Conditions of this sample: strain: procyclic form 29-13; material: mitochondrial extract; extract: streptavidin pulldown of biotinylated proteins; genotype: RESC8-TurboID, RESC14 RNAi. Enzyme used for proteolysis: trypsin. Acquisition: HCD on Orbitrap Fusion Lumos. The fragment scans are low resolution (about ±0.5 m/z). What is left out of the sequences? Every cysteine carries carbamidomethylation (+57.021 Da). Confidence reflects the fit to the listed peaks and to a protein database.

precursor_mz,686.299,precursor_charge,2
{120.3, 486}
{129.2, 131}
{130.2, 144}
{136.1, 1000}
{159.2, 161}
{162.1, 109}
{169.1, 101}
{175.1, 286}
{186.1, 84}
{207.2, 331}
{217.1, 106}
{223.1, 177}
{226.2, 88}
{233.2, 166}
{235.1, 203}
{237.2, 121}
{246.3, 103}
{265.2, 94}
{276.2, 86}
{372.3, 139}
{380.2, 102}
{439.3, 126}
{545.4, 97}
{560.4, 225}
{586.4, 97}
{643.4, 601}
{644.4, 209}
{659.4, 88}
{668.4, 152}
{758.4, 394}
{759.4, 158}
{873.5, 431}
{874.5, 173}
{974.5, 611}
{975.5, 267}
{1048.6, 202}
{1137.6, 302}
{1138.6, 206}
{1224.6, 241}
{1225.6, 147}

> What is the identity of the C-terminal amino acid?
Arginine, R.

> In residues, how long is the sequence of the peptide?
Residue count: 11.

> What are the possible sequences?
  FSYTDDGFYTR (99%)

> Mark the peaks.
136.1: immonium Y; 974.5: y8+; 643.4: y5+; 873.5: y7+; 758.4: y6+; 207.2: a2+; 1137.6: y9+; 175.1: y1+; 975.5: y8+ isotope; 1224.6: y10+; 560.4: y9-H2O++; 644.4: y5+ isotope; 1138.6: y9+ isotope; 235.1: b2+; 874.5: y7+ isotope; 759.4: y6+ isotope; 1225.6: y10+ isotope; 439.3: y3+; 217.1: b2-H2O+; 380.2: b3-H2O+; 586.4: y4+; 276.2: y2+

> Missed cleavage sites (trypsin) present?
No, none.

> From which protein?
60Kd inner membrane protein (Tb09.211.1580, Q38DZ8), residues 300 to 310.

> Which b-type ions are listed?
b2.